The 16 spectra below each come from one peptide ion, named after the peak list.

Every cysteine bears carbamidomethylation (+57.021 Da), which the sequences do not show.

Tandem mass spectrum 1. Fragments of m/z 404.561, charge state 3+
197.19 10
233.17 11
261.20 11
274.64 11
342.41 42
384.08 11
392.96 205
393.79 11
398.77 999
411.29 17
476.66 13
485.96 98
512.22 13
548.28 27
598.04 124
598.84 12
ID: QLWTPWKPR
Certainty: 90%
Mods: none
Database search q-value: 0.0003
Neutral mass: 1210.661 Da
Peak labels: 342.41: y(5)++, 392.96: y(6)++, 485.96: y(7)++, 398.77: parent-H2O+++

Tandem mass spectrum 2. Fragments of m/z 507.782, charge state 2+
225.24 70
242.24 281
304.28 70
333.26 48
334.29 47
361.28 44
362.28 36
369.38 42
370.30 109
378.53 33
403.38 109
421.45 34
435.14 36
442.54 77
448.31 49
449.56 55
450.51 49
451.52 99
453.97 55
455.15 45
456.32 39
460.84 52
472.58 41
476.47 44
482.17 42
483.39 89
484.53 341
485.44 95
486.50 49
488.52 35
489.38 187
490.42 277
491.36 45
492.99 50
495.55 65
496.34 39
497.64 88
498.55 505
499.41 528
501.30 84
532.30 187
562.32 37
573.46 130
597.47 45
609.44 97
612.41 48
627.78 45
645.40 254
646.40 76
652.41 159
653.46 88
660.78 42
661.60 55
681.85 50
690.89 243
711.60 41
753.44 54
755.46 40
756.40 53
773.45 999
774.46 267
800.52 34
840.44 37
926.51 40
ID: LQQLEVER
Certainty: 99%
Mods: none
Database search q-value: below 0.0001
Neutral mass: 1013.549 Da
Peak labels: 304.28: y(2), 403.38: y(3), 532.30: y(4), 645.40: y(5), 773.45: y(6), 451.52: y(7)++, 242.24: b(2), 370.30: b(3), 483.39: b(4), 612.41: b(5), 711.60: b(6), 840.44: b(7), 755.46: y(6)-H2O, 225.24: b(2)-NH3, 498.55: parent-H2O++, 646.40: y(5) 13C, 774.46: y(6) 13C

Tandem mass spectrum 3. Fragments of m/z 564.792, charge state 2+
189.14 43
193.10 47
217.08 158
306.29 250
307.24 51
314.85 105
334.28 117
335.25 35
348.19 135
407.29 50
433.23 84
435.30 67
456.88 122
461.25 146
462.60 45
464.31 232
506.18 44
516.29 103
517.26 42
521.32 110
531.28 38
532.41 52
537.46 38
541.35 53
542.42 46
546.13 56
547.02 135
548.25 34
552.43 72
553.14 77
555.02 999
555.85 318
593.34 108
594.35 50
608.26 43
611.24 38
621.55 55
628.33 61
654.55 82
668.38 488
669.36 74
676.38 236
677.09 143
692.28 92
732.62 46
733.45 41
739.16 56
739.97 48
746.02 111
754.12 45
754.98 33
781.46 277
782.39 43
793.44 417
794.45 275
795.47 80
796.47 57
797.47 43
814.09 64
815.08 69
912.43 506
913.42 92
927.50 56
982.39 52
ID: SEMIFNFLK
Certainty: 99%
Mods: none
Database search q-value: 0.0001
Neutral mass: 1127.569 Da
Peak labels: 407.29: y(3), 521.32: y(4), 668.38: y(5), 781.46: y(6), 912.43: y(7), 456.88: y(7)++, 217.08: b(2), 348.19: b(3), 461.25: b(4), 608.26: b(5), 982.39: b(8), 189.14: a(2), 433.23: a(4), 669.36: y(5) 13C, 782.39: y(6) 13C, 913.42: y(7) 13C

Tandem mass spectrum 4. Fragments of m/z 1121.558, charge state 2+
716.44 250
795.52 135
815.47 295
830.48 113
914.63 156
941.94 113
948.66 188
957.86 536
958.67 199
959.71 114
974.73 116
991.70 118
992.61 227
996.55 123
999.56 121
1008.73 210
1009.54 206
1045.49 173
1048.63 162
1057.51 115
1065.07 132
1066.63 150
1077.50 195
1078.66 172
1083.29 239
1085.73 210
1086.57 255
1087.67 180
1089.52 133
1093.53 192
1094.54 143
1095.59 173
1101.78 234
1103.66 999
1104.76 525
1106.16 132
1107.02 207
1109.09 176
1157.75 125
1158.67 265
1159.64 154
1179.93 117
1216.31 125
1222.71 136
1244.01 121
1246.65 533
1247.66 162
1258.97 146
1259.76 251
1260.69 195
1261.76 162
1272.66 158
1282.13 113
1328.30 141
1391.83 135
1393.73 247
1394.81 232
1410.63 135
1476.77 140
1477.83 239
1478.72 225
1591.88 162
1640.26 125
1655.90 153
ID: IIGSESDFFSNMVVEAANAIK
Certainty: 99%
Mods: none
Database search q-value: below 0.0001
Neutral mass: 2241.101 Da
Peak labels: 716.44: y(7), 815.47: y(8), 914.63: y(9), 1045.49: y(10), 1159.64: y(11), 1246.65: y(12), 1393.73: y(13), 1655.90: y(15), 1065.07: y(20)++, 996.55: b(9), 1410.63: b(13)-NH3, 1247.66: y(12) 13C, 1394.81: y(13) 13C

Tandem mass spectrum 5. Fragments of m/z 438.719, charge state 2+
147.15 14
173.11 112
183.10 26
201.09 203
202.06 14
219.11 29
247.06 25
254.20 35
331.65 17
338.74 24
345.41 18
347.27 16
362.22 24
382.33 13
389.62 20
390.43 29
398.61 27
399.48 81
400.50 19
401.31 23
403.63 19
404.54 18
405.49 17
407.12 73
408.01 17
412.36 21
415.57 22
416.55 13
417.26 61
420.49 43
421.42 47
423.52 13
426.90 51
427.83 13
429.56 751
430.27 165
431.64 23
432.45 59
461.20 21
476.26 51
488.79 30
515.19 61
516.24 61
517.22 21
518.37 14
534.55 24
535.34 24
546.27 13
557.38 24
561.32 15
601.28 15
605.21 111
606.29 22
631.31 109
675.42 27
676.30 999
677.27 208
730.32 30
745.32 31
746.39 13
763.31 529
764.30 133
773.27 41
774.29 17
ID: ISAEEAEK
Certainty: 99%
Mods: none
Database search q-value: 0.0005
Neutral mass: 875.423 Da
Peak labels: 476.26: y(4), 605.21: y(5), 676.30: y(6), 338.74: y(6)++, 763.31: y(7), 201.09: b(2), 401.31: b(4), 730.32: b(7), 745.32: y(7)-H2O, 183.10: b(2)-H2O, 254.20: b(3)-H2O, 173.11: a(2), 429.56: parent-H2O++, 606.29: y(5) 13C, 677.27: y(6) 13C, 764.30: y(7) 13C

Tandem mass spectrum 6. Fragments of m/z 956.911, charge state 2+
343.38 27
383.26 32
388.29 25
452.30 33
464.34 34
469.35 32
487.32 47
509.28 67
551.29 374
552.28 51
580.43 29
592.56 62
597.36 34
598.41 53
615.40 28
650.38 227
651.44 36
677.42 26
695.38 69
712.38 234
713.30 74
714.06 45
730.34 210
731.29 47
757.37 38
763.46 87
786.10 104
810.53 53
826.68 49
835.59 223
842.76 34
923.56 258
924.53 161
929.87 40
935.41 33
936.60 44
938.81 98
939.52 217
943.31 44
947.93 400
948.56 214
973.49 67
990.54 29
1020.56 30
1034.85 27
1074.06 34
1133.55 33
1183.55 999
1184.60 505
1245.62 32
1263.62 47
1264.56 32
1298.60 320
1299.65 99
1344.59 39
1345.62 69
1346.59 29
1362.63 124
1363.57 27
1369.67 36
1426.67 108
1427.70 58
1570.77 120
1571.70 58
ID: QDVGSGADPYCIVSCER
Certainty: 99%
Mods: only the fixed ones
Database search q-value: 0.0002
Neutral mass: 1911.807 Da
Peak labels: 464.34: y(3), 551.29: y(4), 650.38: y(5), 763.46: y(6), 923.56: y(7), 1183.55: y(9), 1298.60: y(10), 1369.67: y(11), 1426.67: y(12), 757.37: y(13)++, 1570.77: y(14), 786.10: y(14)++, 835.59: y(15)++, 487.32: b(5), 615.40: b(7), 730.34: b(8), 990.54: b(10), 1263.62: b(12), 1362.63: b(13), 383.26: b(4)-NH3, 469.35: b(5)-H2O, 597.36: b(7)-H2O, 598.41: b(7)-NH3, 712.38: b(8)-H2O, 973.49: b(10)-NH3, 1133.55: b(11)-NH3, 1245.62: b(12)-H2O, 1344.59: b(13)-H2O, 1345.62: b(13)-NH3, 947.93: parent-H2O++, 552.28: y(4) 13C, 651.44: y(5) 13C, 731.29: b(8) 13C, 924.53: y(7) 13C, 1184.60: y(9) 13C, 1264.56: b(12) 13C, 1299.65: y(10) 13C, 1346.59: b(13)-NH3 13C, 1363.57: b(13) 13C, 1427.70: y(12) 13C, 1571.70: y(14) 13C

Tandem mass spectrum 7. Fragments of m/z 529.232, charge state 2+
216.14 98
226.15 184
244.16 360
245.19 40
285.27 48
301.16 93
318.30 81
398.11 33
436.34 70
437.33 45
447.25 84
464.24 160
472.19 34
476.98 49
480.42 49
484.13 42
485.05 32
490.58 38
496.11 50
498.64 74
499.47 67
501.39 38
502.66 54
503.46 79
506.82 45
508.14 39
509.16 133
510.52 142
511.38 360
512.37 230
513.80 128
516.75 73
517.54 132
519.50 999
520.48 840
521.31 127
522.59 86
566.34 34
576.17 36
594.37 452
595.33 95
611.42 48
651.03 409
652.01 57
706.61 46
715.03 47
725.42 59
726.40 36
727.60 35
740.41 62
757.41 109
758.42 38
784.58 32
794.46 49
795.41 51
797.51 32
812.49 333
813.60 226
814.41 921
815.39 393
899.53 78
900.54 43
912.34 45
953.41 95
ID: NEGYFEGNK
Certainty: 99%
Mods: none
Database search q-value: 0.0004
Neutral mass: 1056.449 Da
Peak labels: 318.30: y(3), 447.25: y(4), 594.37: y(5), 757.41: y(6), 814.41: y(7), 244.16: b(2), 301.16: b(3), 464.24: b(4), 611.42: b(5), 226.15: b(2)-H2O, 216.14: a(2), 595.33: y(5) 13C, 758.42: y(6) 13C, 815.39: y(7) 13C

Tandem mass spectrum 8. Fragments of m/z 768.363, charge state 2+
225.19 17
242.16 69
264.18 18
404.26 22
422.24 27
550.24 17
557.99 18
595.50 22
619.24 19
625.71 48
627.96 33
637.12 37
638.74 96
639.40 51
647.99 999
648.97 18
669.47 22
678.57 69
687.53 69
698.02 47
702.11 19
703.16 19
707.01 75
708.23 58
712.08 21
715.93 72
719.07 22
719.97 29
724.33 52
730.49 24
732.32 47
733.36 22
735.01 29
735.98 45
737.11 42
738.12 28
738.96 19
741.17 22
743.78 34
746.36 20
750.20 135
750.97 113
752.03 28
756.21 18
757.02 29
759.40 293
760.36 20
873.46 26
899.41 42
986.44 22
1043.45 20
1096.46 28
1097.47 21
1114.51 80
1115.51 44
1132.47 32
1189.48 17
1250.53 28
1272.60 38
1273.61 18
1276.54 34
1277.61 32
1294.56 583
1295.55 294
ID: IQPTSKDESGASATGS
Certainty: 99%
Mods: none
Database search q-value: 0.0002
Neutral mass: 1534.711 Da
Peak labels: 264.18: y(3), 550.24: y(7), 1294.56: y(14), 647.99: y(14)++, 242.16: b(2), 899.41: b(8), 986.44: b(9), 1043.45: b(10), 1114.51: b(11), 1272.60: b(13), 404.26: y(5)-H2O, 619.24: y(8)-H2O, 1276.54: y(14)-H2O, 638.74: y(14)-H2O++, 759.40: parent-H2O++, 1115.51: b(11) 13C, 1273.61: b(13) 13C, 1295.55: y(14) 13C

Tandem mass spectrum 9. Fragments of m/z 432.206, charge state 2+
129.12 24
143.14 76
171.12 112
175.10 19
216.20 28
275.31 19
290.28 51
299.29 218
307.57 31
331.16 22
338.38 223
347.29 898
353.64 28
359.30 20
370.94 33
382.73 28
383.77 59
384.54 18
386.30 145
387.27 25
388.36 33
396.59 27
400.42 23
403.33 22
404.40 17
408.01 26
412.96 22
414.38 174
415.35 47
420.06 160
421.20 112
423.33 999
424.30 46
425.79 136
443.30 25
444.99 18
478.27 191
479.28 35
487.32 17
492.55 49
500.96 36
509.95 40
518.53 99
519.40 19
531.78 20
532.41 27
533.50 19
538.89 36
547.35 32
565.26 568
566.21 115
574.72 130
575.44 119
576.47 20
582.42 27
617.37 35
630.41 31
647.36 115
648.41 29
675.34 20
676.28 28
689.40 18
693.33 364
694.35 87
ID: GIQSGMDR
Certainty: 99%
Mods: none
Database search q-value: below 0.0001
Neutral mass: 862.397 Da
Peak labels: 290.28: y(2), 421.20: y(3), 478.27: y(4), 565.26: y(5), 693.33: y(6), 347.29: y(6)++, 171.12: b(2), 299.29: b(3), 386.30: b(4), 443.30: b(5), 403.33: y(3)-H2O, 547.35: y(5)-H2O, 675.34: y(6)-H2O, 338.38: y(6)-H2O++, 143.14: a(2), 423.33: parent-H2O++, 387.27: b(4) 13C, 479.28: y(4) 13C, 566.21: y(5) 13C, 694.35: y(6) 13C

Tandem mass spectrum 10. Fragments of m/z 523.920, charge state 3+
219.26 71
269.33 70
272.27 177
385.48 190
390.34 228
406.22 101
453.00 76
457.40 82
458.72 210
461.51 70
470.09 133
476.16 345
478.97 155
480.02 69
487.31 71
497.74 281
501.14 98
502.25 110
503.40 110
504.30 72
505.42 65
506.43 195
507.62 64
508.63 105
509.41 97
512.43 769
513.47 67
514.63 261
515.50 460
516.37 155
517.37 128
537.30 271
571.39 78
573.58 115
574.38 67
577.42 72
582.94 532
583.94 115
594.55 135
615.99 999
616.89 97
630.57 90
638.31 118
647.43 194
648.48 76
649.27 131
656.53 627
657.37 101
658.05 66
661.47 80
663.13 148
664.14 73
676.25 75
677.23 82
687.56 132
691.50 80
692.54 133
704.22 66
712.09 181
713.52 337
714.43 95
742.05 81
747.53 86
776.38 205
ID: SGNFDKPWTFSQR
Certainty: 99%
Mods: none
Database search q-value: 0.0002
Neutral mass: 1568.738 Da
Peak labels: 390.34: y(3), 537.30: y(4), 269.33: y(4)++, 638.31: y(5), 461.51: y(7)++, 582.94: y(9)++, 656.53: y(10)++, 713.52: y(11)++, 476.16: y(11)+++, 742.05: y(12)++, 406.22: b(4), 649.27: b(6)

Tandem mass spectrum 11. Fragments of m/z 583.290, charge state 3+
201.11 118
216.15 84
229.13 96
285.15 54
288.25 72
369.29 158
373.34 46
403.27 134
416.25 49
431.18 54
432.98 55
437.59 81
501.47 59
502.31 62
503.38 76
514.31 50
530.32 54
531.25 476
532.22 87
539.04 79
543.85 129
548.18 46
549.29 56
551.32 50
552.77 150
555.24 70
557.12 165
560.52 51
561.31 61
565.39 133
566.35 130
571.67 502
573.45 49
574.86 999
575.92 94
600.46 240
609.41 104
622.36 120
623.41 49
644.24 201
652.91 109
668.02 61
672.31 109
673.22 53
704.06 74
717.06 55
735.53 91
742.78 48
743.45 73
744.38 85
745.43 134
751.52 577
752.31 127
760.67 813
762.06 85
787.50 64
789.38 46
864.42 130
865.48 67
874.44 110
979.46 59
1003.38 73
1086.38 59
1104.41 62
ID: DISQLDAMETLQDLR
Certainty: 99%
Mods: none
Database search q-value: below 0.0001
Neutral mass: 1746.848 Da
Peak labels: 288.25: y(2), 403.27: y(3), 531.25: y(4), 745.43: y(6), 373.34: y(6)++, 503.38: y(8)++, 652.91: y(11)++, 717.06: y(12)++, 760.67: y(13)++, 229.13: b(2), 672.31: b(6), 743.45: b(7), 1003.38: b(9), 502.31: b(9)++, 1104.41: b(10), 552.77: b(10)++, 609.41: b(11)++, 787.50: b(14)++, 514.31: y(4)-NH3, 751.52: y(13)-H2O++, 543.85: b(10)-H2O++, 600.46: b(11)-H2O++, 201.11: a(2), 416.25: a(4), 437.59: y(7)++ or b(8)++, 874.44: y(7) or b(8), 532.22: y(4) 13C

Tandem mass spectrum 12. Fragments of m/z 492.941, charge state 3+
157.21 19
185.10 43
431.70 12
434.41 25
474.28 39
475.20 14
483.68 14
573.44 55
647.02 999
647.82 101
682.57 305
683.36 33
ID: IAFYDGLKPLPDK
Certainty: 90%
Mods: none
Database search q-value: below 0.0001
Neutral mass: 1475.801 Da
Peak labels: 434.41: y(8)++, 573.44: y(10)++, 647.02: y(11)++, 682.57: y(12)++, 185.10: b(2)

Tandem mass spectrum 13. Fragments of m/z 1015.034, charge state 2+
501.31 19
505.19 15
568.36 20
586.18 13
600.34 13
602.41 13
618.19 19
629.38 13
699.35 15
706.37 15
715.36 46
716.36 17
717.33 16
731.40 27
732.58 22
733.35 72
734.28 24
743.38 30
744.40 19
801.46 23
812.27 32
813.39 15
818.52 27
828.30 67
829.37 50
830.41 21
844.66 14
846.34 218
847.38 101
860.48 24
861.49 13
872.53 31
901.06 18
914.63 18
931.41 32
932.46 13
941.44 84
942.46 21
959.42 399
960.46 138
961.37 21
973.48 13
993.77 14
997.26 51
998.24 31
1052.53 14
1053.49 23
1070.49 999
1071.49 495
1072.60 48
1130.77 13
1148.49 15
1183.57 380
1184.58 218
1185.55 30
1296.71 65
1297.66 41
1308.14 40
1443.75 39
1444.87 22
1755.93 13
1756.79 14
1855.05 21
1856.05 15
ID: EVLDEFILPTENQQVVR
Certainty: 99%
Mods: none
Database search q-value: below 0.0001
Neutral mass: 2028.053 Da
Peak labels: 501.31: y(4), 743.38: y(6), 872.53: y(7), 1070.49: y(9), 1183.57: y(10), 1296.71: y(11), 1443.75: y(12), 586.18: b(5), 733.35: b(6), 846.34: b(7), 959.42: b(8), 1855.05: b(16), 1052.53: y(9)-H2O, 1053.49: y(9)-NH3, 568.36: b(5)-H2O, 715.36: b(6)-H2O, 828.30: b(7)-H2O, 941.44: b(8)-H2O, 818.52: a(7), 931.41: a(8), 716.36: b(6)-H2O 13C, 734.28: b(6) 13C, 847.38: b(7) 13C, 942.46: b(8)-H2O 13C, 960.46: b(8) 13C, 1071.49: y(9) 13C, 1184.58: y(10) 13C, 1297.66: y(11) 13C, 1444.87: y(12) 13C, 1856.05: b(16) 13C

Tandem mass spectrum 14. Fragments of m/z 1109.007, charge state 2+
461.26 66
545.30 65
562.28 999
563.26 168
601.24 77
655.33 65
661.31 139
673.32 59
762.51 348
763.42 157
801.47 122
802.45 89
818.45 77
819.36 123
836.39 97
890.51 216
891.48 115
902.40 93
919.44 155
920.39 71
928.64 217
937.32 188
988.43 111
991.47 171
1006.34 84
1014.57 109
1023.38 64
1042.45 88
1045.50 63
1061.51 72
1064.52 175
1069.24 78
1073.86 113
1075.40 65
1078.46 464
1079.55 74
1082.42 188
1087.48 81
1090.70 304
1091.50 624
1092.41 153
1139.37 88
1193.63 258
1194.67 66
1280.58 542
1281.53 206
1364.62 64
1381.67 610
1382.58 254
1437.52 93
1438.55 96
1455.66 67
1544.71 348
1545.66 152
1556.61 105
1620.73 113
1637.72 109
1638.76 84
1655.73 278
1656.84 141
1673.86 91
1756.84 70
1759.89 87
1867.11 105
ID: GNATGGSQYTSDSTQTVTQSAR
Certainty: 99%
Mods: none
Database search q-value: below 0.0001
Neutral mass: 2215.999 Da
Peak labels: 461.26: y(4), 562.28: y(5), 661.31: y(6), 762.51: y(7), 890.51: y(8), 991.47: y(9), 1078.46: y(10), 1193.63: y(11), 1280.58: y(12), 1381.67: y(13), 1544.71: y(14), 1759.89: y(16), 988.43: y(19)++, 1023.38: y(20)++, 673.32: b(8), 836.39: b(9), 937.32: b(10), 1139.37: b(12), 1455.66: b(15), 1556.61: b(16), 1655.73: b(17), 1756.84: b(18), 1061.51: y(10)-NH3, 1364.62: y(13)-NH3, 928.64: y(18)-H2O++, 1014.57: y(20)-H2O++, 655.33: b(8)-H2O, 818.45: b(9)-H2O, 819.36: b(9)-NH3, 919.44: b(10)-H2O, 1006.34: b(11)-H2O, 1437.52: b(15)-H2O, 1438.55: b(15)-NH3, 1637.72: b(17)-H2O, 563.26: y(5) 13C, 763.42: y(7) 13C, 891.48: y(8) 13C, 1079.55: y(10) 13C, 1194.67: y(11) 13C, 1281.53: y(12) 13C, 1382.58: y(13) 13C, 1545.66: y(14) 13C, 1638.76: b(17)-H2O 13C, 1656.84: b(17) 13C

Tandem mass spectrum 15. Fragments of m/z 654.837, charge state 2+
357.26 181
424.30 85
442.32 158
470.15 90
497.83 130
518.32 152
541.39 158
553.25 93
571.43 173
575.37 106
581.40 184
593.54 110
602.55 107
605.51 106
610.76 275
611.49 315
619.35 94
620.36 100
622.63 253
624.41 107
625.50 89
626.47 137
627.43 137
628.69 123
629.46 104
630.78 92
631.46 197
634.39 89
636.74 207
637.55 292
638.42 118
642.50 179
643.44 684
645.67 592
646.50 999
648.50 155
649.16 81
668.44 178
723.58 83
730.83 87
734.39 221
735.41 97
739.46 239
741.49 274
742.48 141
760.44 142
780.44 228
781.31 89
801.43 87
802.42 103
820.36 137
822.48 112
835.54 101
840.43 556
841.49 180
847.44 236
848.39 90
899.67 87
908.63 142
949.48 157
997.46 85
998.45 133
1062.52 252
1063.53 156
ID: VM[+15.9949]INTPEYVAR
Certainty: 99%
Mods: oxidation on M2
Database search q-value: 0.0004
Neutral mass: 1307.659 Da
Peak labels: 734.39: y(6), 835.54: y(7), 949.48: y(8), 1062.52: y(9), 605.51: y(10)++, 575.37: b(5), 801.43: b(7), 645.67: parent-H2O++, 735.41: y(6) 13C

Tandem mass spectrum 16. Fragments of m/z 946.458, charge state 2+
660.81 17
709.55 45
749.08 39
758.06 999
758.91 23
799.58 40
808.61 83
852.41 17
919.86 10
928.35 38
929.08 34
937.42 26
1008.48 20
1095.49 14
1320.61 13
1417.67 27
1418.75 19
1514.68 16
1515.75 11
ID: EFTPPPQSGVYENTPTK
Certainty: 90%
Mods: none
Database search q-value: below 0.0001
Neutral mass: 1890.901 Da
Peak labels: 852.41: y(7), 1008.48: y(9), 1417.67: y(13), 709.55: y(13)++, 758.06: y(14)++, 808.61: y(15)++, 749.08: y(14)-H2O++, 799.58: y(15)-H2O++, 937.42: parent-H2O++, 1418.75: y(13) 13C

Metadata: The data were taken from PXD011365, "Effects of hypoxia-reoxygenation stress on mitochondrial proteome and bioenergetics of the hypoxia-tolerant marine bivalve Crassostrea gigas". The sample comes from Magallana gigas. Digestion was done with trypsin. Expect fragment mass errors of up to 0.5 m/z.